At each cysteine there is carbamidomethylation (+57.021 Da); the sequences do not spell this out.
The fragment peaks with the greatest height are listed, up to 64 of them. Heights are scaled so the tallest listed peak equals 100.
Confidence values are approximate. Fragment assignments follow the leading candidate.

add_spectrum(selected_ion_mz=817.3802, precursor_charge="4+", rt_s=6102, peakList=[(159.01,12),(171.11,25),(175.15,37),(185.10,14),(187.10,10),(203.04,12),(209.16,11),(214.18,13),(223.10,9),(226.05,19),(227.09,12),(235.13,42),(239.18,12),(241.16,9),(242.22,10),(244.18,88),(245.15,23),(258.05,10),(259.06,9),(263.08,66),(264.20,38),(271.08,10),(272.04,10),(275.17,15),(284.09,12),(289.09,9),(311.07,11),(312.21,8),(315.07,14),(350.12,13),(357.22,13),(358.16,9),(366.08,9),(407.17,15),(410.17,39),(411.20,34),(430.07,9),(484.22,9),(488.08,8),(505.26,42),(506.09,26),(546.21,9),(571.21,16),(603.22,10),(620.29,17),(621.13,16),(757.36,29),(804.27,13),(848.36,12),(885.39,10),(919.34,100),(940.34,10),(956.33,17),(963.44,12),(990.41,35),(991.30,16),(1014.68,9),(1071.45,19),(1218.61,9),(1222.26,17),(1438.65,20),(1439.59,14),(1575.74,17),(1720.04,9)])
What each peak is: y1 = 175.15, b2-NH3 = 239.18, y2-NH3 = 271.08, y4 = 505.26, y5-NH3 = 603.22, y5 = 620.29, b7 = 804.27, y7 = 848.36, b8 = 919.34, y15²⁺ = 940.34, y8 = 963.44, b9 = 990.41, b9 13C = 991.30
Potential peptides:
  VRGFTQDDAHIFCTEEQIRDEVN(deam)GCIR (probable, 85%)
Modifications: deamidation on N23 | Chemical formula: C136H212N42O48S2 | Calculated mass: 3265.4881 Da | Matched intensity: 26% | Bond coverage: 9 of 26 | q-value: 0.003 | Source protein: Threonine--tRNA ligase (thrS, Q8XE27) | Species: Escherichia coli | Precursor neutral mass: 3265.492 Da

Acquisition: Biological source: Escherichia coli. Recorded for this sample: material: cells. The digestion used trypsin. The data come from Orbitrap Fusion Lumos. Fragments were measured at unit resolution, so match them within 0.5 m/z.